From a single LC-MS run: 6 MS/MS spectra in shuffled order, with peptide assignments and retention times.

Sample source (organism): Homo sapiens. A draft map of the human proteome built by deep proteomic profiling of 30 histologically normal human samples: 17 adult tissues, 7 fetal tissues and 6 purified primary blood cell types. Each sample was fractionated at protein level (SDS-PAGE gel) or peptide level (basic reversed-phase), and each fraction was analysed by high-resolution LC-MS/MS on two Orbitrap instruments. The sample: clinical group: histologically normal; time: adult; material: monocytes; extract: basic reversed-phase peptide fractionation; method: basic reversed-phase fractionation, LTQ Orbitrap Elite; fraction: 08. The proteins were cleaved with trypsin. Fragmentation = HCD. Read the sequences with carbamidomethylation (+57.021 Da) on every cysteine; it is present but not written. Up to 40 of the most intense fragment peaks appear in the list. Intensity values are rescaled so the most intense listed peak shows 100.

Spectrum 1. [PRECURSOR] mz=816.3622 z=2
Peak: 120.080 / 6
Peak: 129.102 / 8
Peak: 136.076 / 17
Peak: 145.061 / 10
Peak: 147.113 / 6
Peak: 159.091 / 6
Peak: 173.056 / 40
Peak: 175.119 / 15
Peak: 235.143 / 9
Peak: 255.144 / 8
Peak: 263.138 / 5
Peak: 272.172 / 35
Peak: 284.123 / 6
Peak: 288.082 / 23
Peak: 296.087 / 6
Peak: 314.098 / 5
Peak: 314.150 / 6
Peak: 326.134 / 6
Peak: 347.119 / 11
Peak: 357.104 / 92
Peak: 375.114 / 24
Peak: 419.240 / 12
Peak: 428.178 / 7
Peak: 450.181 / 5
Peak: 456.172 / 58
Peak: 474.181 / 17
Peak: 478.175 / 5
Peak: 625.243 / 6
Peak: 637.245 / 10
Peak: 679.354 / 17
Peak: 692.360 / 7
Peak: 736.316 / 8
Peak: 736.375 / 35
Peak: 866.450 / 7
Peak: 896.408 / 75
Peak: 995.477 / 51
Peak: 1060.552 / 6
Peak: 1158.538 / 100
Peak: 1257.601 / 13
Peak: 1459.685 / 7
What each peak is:
- y1 +R, 175.119
- y2 +P, 272.172
- y3 +F, 419.240
- y5 +PY, 679.354
- y6 +G, 736.375
- y7 +C, 896.408
- y8 +V, 995.477
- y9 +Y, 1158.538
- y10 +V, 1257.601
- b1 +[+43.0058]-E, 173.056
- b2 +D, 288.082
- b3 +S, 375.114
- b4 +V, 474.181
- b5 +Y, 637.245
- b6 +V, 736.316
- y2-17, 255.144
- b3-18, 357.104
- b4-18, 456.172
- a1, 145.061
- a3, 347.119
- internal VY-28, 235.143
- internal VY, 263.138
- internal CGPY, 478.175
- imm F, 120.080
- imm Y, 136.076
Sequence: [+43.0058]-EDSVYVCGPYFPR, confident
Eluted at 58.3 min

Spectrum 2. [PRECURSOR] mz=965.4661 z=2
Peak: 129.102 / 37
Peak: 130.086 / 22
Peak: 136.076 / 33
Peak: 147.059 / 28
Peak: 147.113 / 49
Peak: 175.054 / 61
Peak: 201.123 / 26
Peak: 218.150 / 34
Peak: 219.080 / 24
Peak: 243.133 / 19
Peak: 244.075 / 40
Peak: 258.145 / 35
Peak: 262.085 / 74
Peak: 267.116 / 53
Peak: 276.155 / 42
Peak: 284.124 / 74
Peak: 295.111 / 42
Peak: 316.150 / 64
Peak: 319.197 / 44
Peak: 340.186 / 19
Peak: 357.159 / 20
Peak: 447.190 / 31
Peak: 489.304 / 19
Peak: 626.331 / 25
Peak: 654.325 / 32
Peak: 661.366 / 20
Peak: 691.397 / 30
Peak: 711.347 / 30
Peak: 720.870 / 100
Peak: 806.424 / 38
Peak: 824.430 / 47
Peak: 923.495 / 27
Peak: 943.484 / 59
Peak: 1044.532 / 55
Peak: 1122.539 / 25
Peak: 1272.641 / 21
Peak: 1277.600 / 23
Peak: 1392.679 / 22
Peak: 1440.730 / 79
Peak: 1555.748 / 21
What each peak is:
- y1 +K, 147.113
- y2 +A, 218.150
- y3 +T, 319.197
- y5 +GL, 489.304
- y7 +TT, 691.397
- y8 +D, 806.424
- y9 +H, 943.484
- y10 +T, 1044.532
- y12 +DL, 1272.641
- y14 +PA, 1440.730
- y14(2+), 720.870
- y15 +D, 1555.748
- b1 +[+43.0058]-M, 175.054
- b2 +S, 262.085
- y1-18, 129.102
- y1-17, 130.086
- y2-17, 201.123
- b2-18, 244.075
- b3-18, 357.159
- a1, 147.059
- internal DPA, 284.124
- internal SLD, 316.150
Sequence: [+43.0058]-MSLDPADLTHDTTGLTAK, confident
Eluted at 57.8 min

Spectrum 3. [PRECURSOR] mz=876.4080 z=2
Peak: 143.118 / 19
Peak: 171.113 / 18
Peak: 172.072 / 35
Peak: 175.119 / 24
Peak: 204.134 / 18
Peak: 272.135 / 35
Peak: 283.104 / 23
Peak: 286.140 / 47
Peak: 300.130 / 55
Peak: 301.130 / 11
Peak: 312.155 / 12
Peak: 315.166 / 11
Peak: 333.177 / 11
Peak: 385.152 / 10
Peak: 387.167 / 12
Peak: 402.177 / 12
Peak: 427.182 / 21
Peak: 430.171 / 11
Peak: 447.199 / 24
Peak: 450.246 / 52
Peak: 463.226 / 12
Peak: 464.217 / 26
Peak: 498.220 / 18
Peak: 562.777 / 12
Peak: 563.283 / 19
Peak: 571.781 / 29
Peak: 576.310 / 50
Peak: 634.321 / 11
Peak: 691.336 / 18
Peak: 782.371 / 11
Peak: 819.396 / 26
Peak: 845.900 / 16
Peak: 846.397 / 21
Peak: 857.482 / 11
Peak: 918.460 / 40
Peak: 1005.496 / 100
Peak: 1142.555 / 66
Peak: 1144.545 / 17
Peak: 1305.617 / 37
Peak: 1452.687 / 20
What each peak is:
- y1 +R, 175.119
- y5, 463.226
- y6 +L, 576.310
- y7 +D, 691.336
- y8 +Q, 819.396
- y9 +V, 918.460
- y10 +S, 1005.496
- y11 +H, 1142.555
- y11(2+), 571.781
- y12 +Y, 1305.617
- y13 +F, 1452.687
- b1 +[+43.0058]-Q, 172.072
- b2 +Q, 300.130
- b3 +F, 447.199
- y11-18(2+), 562.777
- y14-17(2+), 782.371
- b2-17, 283.104
- b3-17, 430.171
- a2, 272.135
- internal YH, 301.130
- internal SVQ, 315.166
Sequence: [+43.0058]-QQFYHSVQDLSGGSR, confident
Further peaks fit a co-eluting peptide: GIDLGTTNSCVAVMEGK, 2+, precursor 876.42. Ions: b2 171.113, y2 204.134, b3 286.140, y3 333.177, y4 464.217, y5 563.283, y6 634.321
Eluted at 46.3 min

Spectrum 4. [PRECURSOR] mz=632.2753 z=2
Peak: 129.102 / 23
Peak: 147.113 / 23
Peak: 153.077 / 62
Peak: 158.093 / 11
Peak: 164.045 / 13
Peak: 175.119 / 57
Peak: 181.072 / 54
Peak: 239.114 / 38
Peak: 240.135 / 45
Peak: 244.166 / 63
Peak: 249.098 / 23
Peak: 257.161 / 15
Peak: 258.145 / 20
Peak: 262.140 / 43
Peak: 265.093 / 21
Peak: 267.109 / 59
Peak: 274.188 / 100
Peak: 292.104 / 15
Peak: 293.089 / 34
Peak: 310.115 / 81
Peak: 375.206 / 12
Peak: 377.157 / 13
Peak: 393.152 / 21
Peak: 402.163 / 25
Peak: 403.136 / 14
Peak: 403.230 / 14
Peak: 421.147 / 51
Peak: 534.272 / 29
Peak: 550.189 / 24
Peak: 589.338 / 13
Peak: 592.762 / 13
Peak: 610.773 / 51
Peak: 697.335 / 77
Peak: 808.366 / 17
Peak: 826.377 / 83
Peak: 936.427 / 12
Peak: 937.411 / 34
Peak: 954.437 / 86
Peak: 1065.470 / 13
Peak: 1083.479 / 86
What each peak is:
- y1 +R, 175.119
- y2 +V, 274.188
- y3 +E, 403.230
- y4 +M, 534.272
- y5 +Y, 697.335
- y6 +E, 826.377
- y7 +Q, 954.437
- y8 +E, 1083.479
- b1 +[+43.0058]-H, 181.072
- b2 +E, 310.115
- y1-17, 158.093
- y2-17, 257.161
- y6-18, 808.366
- y7-18, 936.427
- y7-17, 937.411
- y8-18, 1065.470
- b2-18, 292.104
- b3-17, 421.147
- b4-17, 550.189
- a1, 153.077
Sequence: [+43.0058]-HEQEYMEVR, confident
Eluted at 24.2 min

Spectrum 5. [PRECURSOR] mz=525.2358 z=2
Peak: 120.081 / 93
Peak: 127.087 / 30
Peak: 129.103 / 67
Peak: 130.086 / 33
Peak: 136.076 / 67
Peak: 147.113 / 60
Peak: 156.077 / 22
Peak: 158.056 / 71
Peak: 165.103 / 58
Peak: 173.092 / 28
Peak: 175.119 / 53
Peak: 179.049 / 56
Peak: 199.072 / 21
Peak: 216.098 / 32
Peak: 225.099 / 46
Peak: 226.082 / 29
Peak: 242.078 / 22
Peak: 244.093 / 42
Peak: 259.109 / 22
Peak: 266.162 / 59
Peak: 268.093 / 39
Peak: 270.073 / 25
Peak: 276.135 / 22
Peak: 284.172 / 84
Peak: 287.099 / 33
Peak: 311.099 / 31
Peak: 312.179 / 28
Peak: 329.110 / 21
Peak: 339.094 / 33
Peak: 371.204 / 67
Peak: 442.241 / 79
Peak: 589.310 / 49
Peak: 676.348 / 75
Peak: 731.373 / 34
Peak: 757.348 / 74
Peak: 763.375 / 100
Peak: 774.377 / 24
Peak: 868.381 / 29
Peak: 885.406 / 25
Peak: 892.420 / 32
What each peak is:
- y1 +K, 147.113
- y2 +H, 284.172
- y3 +S, 371.204
- y4 +A, 442.241
- y5 +F, 589.310
- y6 +S, 676.348
- y7 +S, 763.375
- y8 +E, 892.420
- b1 +[+43.0058]-N, 158.056
- b2 +E, 287.099
- y1-18, 129.103
- y1-17, 130.086
- y2-18, 266.162
- b2-17, 270.073
- internal SH, 225.099
- imm F, 120.081
Sequence: [+43.0058]-NESSFASHK, confident
Eluted at 13.1 min

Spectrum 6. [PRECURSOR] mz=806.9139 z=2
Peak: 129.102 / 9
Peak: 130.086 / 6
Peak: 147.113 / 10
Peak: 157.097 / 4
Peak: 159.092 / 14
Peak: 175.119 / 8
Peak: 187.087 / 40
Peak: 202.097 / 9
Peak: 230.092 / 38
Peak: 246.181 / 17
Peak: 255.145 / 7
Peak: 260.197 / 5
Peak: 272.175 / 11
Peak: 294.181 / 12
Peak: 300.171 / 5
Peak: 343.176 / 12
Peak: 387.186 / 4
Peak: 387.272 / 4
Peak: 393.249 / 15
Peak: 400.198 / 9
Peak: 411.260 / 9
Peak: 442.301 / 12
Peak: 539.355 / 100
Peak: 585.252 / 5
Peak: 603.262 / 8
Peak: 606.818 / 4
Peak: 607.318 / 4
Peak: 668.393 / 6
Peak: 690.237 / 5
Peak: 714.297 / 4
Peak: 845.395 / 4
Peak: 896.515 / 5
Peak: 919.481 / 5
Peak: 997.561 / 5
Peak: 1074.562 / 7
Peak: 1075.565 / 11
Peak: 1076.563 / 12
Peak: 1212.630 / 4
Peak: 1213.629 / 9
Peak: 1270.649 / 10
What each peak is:
- y1 +K, 147.113
- y2 +V, 246.181
- y4 +PV, 442.301
- y5 +P, 539.355
- y6 +E, 668.393
- y8 +DL, 896.515
- y9 +T, 997.561
- y11 +SE, 1213.629
- y11(2+), 607.318
- y12 +G, 1270.649
- b1 +[+43.0058]-W, 230.092
- b2 +I, 343.176
- b3 +G, 400.198
- y1-18, 129.102
- y1-17, 130.086
- a1, 202.097
- internal PPV, 294.181
- internal IGSE, 387.186
- internal PPVV, 393.249
- imm W, 159.092
Sequence: [+43.0058]-WIGSETDLEPPVVK, confident
Eluted at 65.1 min